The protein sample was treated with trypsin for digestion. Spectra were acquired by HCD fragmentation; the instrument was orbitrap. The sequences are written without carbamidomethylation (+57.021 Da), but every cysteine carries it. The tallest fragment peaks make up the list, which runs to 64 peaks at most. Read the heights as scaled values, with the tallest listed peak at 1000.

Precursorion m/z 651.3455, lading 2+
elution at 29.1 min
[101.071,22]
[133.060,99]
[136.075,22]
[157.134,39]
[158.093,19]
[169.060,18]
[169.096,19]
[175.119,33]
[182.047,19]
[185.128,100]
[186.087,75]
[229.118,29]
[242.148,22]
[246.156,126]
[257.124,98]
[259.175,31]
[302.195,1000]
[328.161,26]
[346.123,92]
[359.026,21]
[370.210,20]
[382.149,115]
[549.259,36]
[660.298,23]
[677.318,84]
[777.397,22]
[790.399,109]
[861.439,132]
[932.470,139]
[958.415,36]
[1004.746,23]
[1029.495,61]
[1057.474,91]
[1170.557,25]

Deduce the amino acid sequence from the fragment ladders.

The precursor at m/z 651.3455, charge 2+, has a neutral mass of 1300.676 Da.

The y series goes from the C-terminus, and its starting value is water plus a proton (19.018):
y1 175.119: +156.101 = R
y2 246.156: +71.037 = A
y 549.259: +303.103 = an unassigned stretch
y 677.318: +128.059 = Q
y 790.399: +113.081 = L/I
y 861.439: +71.040 = A
y 932.470: +71.031 = A
Interval from the last y ion to the full peptide (MH+): 369.21 = an unassigned stretch

b ions in order from the N-terminus, measured from a proton (1.007):
b2 185.128: +184.121 = maybe A + L/I; order not shown
b3 242.148: +57.020 = G
b4 370.210: +128.062 = Q

These singly charged ions give only part of the sequence: <184.121>GQAALQ<303.103>AR. I and L are not distinguished.

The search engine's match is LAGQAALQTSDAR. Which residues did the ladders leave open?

LA weighs 184.121, for the gap of 184.121.
TSD weighs 303.107, for the gap of 303.103.
Its calculated mass is 1300.674 Da, and the precursor gives 1300.676.

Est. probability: 99%
Peak labels: 932.470 (y9+) | 861.439 (y8+) | 246.156 (y2+) | 790.399 (y7+) | 185.128 (b2+) | 257.124 (AGQ internal) | 677.318 (y6+) | 157.134 (a2+) | 549.259 (y5+) | 175.119 (y1+) | 328.161 (AGQA internal) | 660.298 (y6-NH3+) | 101.071 (imm. Q) | 242.148 (b3+) | 370.210 (b4+) | 158.093 (y1-NH3+)